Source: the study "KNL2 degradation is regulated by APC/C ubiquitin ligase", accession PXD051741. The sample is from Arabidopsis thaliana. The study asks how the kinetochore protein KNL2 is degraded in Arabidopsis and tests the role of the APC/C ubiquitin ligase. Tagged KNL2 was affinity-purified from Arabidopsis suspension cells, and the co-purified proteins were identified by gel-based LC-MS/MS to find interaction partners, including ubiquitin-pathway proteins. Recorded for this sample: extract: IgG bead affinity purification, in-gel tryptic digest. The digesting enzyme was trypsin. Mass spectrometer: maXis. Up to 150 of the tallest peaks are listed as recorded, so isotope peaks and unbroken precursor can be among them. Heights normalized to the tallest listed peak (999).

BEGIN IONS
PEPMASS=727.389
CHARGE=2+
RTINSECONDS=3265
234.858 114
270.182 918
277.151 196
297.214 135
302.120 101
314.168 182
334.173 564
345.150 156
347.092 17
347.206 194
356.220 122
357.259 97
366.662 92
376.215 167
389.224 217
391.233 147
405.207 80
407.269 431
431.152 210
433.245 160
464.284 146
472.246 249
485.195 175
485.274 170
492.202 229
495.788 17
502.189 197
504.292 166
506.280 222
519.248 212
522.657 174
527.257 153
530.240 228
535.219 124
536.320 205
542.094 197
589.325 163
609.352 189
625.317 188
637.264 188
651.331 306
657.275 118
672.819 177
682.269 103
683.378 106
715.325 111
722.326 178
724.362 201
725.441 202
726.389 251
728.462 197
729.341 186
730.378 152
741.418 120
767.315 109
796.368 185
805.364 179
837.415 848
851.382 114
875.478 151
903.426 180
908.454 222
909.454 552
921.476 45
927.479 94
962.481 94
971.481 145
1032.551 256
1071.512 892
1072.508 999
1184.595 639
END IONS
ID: GLVIYAWDEFLK (prob. 99%)
Modifications: none | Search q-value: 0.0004 | Stretches of unproven order: G1-V3, D8-E9, F10-K12
Matched peaks: b3 at 270.18, y3 at 407.27, y8-H2O^2 at 527.26, y5 at 651.33, y6 at 837.42, y7 at 908.45, y8 at 1071.51, y8 M+1 at 1072.51, y9 at 1184.60